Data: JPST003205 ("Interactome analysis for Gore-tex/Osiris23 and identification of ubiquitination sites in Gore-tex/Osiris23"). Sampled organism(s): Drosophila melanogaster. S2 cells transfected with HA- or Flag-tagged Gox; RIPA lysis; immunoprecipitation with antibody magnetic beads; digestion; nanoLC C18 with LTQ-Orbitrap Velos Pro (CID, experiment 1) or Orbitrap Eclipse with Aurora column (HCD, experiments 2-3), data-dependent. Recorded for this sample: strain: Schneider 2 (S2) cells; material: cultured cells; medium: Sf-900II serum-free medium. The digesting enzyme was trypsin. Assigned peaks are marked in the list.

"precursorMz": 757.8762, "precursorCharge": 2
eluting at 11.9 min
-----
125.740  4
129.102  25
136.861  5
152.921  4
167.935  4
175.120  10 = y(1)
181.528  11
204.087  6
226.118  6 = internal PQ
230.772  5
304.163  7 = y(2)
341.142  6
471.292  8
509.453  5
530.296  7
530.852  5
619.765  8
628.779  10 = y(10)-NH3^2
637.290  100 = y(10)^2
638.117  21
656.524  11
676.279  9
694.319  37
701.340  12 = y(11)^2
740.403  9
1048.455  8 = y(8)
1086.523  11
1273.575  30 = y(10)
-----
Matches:
1. LKPQDEKNEEER (near certain)
Formula: C62H103N19O25; Calculated monoisotopic mass: 1513.7372 Da; Precursor mass error: +0.4 ppm; Bond coverage: 5 of 11; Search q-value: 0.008; From protein: 26S proteasome regulatory subunit 4 (Rpt2, P48601); Position in protein: 84-95; Measured neutral mass: 1513.738 Da; Stretches of unproven order: P3-Q4, D5-E10